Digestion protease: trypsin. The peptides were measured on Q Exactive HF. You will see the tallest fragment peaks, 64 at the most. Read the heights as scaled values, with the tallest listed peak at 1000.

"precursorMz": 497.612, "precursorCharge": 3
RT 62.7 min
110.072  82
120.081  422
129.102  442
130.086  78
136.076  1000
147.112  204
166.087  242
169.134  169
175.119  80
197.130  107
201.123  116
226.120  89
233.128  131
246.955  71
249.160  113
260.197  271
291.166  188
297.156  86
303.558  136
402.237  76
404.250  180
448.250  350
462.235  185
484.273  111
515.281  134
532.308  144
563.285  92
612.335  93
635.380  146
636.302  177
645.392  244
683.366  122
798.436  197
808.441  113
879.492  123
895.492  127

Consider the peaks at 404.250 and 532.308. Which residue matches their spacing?
The gap amounts to 128.058; the matching residue is glutamine (Q) at residue mass 128.059.

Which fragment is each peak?
y1 (147.11) | y3 (291.17) | y4 (404.25) | y5 (532.31) | y6 (645.39) | y8 (879.49) | b2 (197.13) | b5 (484.27) | b6 (612.34) | b7 (683.37) | y1-H2O (129.10) | y1-NH3 (130.09) | y5-NH3 (515.28) | a2 (169.13) | SL internal (201.12) | imm Y (136.08)

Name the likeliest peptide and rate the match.
VPSSLQAYLQLSGK
Confidence in the match: firm, 99%

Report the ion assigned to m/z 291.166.
The ion y3 accounts for m/z 291.166: the last 3 residues (SGK), charge 1+.